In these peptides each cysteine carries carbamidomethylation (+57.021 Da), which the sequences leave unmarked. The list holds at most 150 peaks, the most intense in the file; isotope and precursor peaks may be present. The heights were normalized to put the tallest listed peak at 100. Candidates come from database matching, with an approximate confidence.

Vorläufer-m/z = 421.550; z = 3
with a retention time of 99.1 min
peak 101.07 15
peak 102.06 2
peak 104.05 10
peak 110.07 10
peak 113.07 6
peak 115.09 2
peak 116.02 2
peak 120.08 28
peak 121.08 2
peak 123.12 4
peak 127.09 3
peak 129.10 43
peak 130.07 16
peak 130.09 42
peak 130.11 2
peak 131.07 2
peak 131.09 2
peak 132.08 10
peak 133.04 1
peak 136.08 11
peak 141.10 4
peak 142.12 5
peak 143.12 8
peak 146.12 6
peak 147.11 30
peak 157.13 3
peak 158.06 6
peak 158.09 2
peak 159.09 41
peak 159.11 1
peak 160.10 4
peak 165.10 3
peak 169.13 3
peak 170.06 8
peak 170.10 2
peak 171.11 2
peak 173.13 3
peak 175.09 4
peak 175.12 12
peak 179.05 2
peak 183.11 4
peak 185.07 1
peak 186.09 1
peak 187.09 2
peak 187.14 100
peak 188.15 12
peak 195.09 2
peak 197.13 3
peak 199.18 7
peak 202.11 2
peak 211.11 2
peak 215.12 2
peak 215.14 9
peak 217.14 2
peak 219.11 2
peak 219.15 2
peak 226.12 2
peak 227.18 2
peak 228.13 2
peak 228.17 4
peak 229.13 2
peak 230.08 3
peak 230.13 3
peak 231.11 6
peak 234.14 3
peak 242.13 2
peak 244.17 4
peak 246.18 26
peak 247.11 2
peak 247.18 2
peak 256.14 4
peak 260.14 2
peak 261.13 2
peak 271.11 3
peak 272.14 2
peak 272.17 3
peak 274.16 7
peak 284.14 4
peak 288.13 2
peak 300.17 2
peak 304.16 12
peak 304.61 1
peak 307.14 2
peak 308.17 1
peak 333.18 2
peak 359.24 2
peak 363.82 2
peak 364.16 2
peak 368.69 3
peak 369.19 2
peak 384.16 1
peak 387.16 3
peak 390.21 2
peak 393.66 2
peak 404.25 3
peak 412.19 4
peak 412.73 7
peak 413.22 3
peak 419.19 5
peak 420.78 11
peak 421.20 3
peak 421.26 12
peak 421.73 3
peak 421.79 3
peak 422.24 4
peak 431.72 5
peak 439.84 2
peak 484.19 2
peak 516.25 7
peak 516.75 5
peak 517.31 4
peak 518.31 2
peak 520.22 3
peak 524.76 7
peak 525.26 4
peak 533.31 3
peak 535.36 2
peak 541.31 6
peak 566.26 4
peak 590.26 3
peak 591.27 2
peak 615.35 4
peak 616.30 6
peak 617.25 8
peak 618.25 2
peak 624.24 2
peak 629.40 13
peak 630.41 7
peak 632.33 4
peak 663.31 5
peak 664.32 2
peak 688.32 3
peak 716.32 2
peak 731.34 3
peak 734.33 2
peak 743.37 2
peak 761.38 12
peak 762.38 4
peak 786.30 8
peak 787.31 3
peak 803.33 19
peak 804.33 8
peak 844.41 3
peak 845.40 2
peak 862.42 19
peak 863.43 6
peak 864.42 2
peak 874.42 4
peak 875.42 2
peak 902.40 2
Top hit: TLWTEDRDVK
Estimated probability: 0.99
PTMs: none | Matched intensity: 45% | Cleavages seen: 7 of 9
Peaks accounted for: a(2) at 187.14, y(1)-H2O at 129.10, y(1)-NH3 at 130.09, immonium W at 159.09, y(1) at 147.11, y(2) at 246.18, y(7) at 862.42, y(6) at 761.38, a(2) iso1 at 188.15, b(2) at 215.14, y(8)++ at 524.76, y(7) iso1 at 863.43, y(7)++ at 431.72, y(5) at 632.33, y(4) at 517.31, y(6) iso1 at 762.38, y(8)++ iso1 at 525.26, y(2)-H2O at 228.17, immonium W iso1 at 160.10, LW-CO internal at 272.17, y(7)-H2O at 844.41, b(2)-H2O at 197.13, DRD internal at 387.16, DR internal at 272.14, y(6)-H2O at 743.37, y(1)-NH3 iso1 at 131.09, y(2) iso1 at 247.18, y(1)-H2O iso1 at 130.11, WT-CO internal at 260.14, WT internal at 288.13, LW internal at 300.17, immonium E at 102.06, y(7)-NH3 at 845.40, y(4) iso1 at 518.31

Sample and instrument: Sample: Homo sapiens. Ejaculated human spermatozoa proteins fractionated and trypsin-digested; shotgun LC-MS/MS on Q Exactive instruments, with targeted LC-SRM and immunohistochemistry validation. The sample: material: ejaculated spermatozoa. The proteins underwent trypsin digestion. Peptide fragmentation: HCD.